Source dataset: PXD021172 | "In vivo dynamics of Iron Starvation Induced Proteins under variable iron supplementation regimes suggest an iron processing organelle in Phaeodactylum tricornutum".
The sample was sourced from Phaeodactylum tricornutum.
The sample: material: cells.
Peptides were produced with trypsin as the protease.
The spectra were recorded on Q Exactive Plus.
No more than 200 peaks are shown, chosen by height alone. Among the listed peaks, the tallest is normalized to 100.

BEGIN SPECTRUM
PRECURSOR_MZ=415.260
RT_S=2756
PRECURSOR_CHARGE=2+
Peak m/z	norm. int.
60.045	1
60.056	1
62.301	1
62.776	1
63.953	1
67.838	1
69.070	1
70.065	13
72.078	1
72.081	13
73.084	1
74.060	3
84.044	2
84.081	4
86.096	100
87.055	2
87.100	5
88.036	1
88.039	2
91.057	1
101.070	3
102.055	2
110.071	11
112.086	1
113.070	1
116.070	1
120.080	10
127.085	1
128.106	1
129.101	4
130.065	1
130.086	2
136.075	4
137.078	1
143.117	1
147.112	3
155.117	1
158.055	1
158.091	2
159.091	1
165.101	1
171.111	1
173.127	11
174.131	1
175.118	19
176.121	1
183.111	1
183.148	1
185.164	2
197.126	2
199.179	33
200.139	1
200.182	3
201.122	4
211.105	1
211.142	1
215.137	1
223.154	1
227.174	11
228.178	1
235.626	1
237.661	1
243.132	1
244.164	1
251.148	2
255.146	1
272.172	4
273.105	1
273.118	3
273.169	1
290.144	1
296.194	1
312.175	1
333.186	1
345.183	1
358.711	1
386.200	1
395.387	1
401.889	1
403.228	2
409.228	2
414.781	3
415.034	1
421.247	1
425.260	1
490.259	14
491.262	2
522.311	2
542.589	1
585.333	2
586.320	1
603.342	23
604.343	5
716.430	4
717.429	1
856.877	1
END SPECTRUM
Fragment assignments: 175.118 = y1+, 290.144 = y2+, 403.228 = y3+, 490.259 = y4+, 603.342 = y5+, 716.430 = y6+, 227.174 = b2+, 158.091 = y1-NH3+, 273.118 = y2-NH3+, 386.200 = y3-NH3+, 585.333 = y5-H2O+, 586.320 = y5-NH3+, 199.179 = a2+, 173.127 = internal LS-CO, 183.111 = internal LS-H2O, 201.122 = internal LS, 60.045 = imm. S, 86.096 = imm. L/I, 88.039 = imm. D, 112.086 = imm. R-NH3, 87.100 = imm. L/I iso1, 174.131 = internal LS-CO iso1, 176.121 = y1+ iso1, 200.182 = a2+ iso1, 228.178 = b2+ iso1, 491.262 = y4+ iso1, 604.343 = y5+ iso1, 717.429 = y6+ iso1
ID: LLLSLDR (confident)
Modified residues: none
Formula: C37H68N10O11
Calculated monoisotopic mass: 828.5069 Da
Intensity explained: 68%
Measured neutral mass: 828.505 Da